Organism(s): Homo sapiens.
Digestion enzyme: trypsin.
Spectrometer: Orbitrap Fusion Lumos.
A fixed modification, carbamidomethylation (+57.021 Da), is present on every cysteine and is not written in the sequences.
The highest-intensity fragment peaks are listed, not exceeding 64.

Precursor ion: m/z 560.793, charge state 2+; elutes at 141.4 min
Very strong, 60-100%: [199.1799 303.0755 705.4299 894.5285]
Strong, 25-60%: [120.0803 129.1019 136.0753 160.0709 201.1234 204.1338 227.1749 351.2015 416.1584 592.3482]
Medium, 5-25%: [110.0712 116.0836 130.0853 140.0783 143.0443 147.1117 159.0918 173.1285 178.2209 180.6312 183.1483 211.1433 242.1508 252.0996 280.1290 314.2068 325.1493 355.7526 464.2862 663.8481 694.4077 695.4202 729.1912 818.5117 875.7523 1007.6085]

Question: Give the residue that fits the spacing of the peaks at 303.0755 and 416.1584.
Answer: For a gap of 113.0829, the match is leucine or isoleucine (L/I), with residue mass 113.0841.

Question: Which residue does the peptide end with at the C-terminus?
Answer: Residue: lysine (K).

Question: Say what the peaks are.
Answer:
ion	m/z
int(IL-CO)	199.1799
b2	303.0755
y6	705.4299
y3	351.2015
y2	204.1338
immonium F	120.0803
b3	416.1584
y1-H2O	129.1019
y5	592.3482
int(IL)	227.1749
y7	818.5117
y4	464.2862
int(LQ)	242.1508
y1	147.1117
b1	143.0443
y1-NH3	130.0853

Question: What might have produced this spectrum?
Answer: [+27.9949]-NCILQLFGK (0.90)

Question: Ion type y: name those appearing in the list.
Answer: y1, y2, y3, y4, y5, y6 and y7.

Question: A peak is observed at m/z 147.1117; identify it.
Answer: The ion observed at m/z 147.1117 is y1. It represents the last residue (K), charge 1+.